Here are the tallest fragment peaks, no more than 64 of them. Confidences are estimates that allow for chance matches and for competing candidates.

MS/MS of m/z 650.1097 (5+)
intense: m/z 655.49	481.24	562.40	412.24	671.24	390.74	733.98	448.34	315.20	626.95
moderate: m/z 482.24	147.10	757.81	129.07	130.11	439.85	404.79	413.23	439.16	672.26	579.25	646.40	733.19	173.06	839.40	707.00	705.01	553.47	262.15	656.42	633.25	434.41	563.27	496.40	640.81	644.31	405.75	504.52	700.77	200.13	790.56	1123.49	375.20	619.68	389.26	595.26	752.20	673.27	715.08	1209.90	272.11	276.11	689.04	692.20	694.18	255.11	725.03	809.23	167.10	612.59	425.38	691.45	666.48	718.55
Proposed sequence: no peptide assigned

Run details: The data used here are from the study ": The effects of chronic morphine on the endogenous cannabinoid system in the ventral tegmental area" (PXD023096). In terms of species, the sample is from Rattus norvegicus. The sample: strain: Sprague Dawley; material: ventral tegmental area tissue; extract: RIPA lysate, SDS-PAGE in-gel trypsin digest. Instrument of acquisition: Orbitrap Fusion Lumos. The fragment scans are low resolution (about ±0.5 m/z).